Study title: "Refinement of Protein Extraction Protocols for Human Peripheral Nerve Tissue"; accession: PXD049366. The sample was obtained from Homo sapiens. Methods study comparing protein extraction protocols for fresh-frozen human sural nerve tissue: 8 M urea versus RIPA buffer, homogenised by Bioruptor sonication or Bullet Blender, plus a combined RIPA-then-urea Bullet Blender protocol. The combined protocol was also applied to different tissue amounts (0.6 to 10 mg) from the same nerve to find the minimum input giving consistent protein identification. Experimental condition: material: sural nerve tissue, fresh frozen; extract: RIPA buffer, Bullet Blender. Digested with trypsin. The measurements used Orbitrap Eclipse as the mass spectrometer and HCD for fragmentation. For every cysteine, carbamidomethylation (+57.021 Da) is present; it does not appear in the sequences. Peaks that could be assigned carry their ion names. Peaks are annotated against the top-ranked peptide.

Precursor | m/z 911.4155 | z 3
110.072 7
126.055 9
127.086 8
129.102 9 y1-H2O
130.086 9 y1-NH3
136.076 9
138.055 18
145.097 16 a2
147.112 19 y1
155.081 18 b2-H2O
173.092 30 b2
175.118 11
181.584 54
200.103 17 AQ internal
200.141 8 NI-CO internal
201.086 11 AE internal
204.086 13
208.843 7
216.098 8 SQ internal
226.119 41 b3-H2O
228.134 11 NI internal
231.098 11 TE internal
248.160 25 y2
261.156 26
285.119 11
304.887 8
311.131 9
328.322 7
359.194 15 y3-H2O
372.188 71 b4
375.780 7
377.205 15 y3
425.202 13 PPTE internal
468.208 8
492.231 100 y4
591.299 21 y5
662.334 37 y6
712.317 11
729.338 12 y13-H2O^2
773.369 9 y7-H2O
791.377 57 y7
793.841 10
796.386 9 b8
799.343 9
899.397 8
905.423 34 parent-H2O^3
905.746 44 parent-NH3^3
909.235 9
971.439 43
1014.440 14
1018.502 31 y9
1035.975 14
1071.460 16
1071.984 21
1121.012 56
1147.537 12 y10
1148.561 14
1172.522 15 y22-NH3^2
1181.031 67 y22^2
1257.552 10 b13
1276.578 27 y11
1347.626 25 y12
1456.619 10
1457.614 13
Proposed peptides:
  ATAQPPTETGESSQAEENIEAVDETK (confidence 99%)
Modified residues: none
Chemical formula: C111H178N30O50
Calculated monoisotopic mass: 2731.2308 Da
Precursor mass error: -2.2 ppm
Protein match: Neuromodulin (GAP43, P17677)
Neutral mass: 2731.225 Da